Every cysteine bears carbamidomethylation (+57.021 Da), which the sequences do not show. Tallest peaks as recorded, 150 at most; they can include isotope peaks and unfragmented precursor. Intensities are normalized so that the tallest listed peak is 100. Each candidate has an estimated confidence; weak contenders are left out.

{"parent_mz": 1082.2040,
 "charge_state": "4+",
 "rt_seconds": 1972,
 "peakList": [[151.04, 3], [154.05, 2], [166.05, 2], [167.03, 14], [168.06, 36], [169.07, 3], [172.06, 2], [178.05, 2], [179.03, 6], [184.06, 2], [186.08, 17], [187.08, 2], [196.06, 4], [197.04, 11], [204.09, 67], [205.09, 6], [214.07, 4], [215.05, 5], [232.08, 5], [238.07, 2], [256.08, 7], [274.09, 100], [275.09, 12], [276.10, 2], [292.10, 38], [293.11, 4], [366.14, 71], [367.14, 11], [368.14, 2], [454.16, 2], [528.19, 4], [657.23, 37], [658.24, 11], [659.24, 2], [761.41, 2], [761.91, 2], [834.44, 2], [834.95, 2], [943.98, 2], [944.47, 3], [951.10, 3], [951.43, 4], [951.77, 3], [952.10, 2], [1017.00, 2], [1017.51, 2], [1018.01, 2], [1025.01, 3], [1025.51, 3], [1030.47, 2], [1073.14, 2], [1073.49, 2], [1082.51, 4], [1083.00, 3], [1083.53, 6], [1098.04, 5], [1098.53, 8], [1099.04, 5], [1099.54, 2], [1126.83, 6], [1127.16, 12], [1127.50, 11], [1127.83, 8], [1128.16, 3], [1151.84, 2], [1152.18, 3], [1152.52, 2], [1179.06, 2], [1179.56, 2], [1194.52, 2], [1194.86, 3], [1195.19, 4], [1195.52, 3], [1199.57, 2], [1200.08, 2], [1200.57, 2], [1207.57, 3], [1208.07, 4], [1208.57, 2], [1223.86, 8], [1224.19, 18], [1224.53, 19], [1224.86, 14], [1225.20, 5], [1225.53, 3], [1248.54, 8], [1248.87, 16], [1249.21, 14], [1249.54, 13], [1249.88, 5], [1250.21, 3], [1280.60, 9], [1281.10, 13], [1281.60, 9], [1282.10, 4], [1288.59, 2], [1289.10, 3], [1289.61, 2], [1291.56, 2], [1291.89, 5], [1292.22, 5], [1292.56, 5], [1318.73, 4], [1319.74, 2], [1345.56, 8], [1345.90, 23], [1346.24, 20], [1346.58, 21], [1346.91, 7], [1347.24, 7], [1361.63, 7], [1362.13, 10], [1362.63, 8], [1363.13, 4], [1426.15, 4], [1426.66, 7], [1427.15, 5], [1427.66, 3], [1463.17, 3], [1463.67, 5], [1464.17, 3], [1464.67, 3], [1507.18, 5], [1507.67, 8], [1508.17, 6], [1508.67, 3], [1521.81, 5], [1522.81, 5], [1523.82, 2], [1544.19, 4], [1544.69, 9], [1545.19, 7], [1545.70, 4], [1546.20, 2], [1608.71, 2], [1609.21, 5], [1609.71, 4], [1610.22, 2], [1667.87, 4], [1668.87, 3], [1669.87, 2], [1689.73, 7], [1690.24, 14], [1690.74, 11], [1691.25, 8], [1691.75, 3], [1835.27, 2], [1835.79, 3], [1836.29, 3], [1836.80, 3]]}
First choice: KWN[Glycan:HexNAc5Hex6Fuc1NeuAc3]VTSLETLK
P(correct): 90%
PTMs: an N-glycan of composition HexNAc5Hex6Fuc1NeuAc3 on N3
Chemical formula: C175H285N23O101
Calculated monoisotopic mass: 4324.7872 Da
Error: -0.1 ppm
Intensity explained: 42%
Precursor neutral mass: 4324.787 Da
Residues the ladder does not order: K1-K11
Fragment ions: 274.09 -> oxonium NeuAc-H2O; 366.14 -> oxonium HexHexNAc; 204.09 -> oxonium HexNAc; 292.10 -> oxonium NeuAc; 657.23 -> oxonium HexHexNAcNeuAc; 168.06 -> oxonium HexNAc-2H2O; 186.08 -> oxonium HexNAc-H2O; 275.09 -> oxonium NeuAc-H2O 13C; 367.14 -> oxonium HexHexNAc 13C; 658.24 -> oxonium HexHexNAcNeuAc 13C; 205.09 -> oxonium HexNAc 13C; 1521.81 -> Y1; 1522.81 -> Y1 13C; 293.11 -> oxonium NeuAc 13C; 528.19 -> oxonium Hex2HexNAc; 1318.73 -> Y0; 1667.87 -> Y1+Fuc; 1025.51 -> Y4^2+ 13C; 1668.87 -> Y1+Fuc 13C; 169.07 -> oxonium HexNAc-2H2O 13C; 1025.01 -> Y4^2+; 944.47 -> Y3^2+ 13C; 761.41 -> Y1^2+; 834.44 -> Y1+Fuc^2+; 1319.74 -> Y0 13C; 659.24 -> oxonium HexHexNAcNeuAc 13C2; 943.98 -> Y3^2+; 368.14 -> oxonium HexHexNAc 13C2; 834.95 -> Y1+Fuc^2+ 13C; 761.91 -> Y1^2+ 13C; 187.08 -> oxonium HexNAc-H2O 13C; 276.10 -> oxonium NeuAc-H2O 13C2; 1523.82 -> Y1 13C2; 1669.87 -> Y1+Fuc 13C2

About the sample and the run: In terms of species, the sample is from Homo sapiens. Recorded for this sample: material: ascites fluid; extract: anti-mesothelin immunoaffinity purified shed mesothelin, trypsin digest; fraction: fraction 3. Protein digestion was performed with trypsin. The instrument used was Orbitrap Fusion.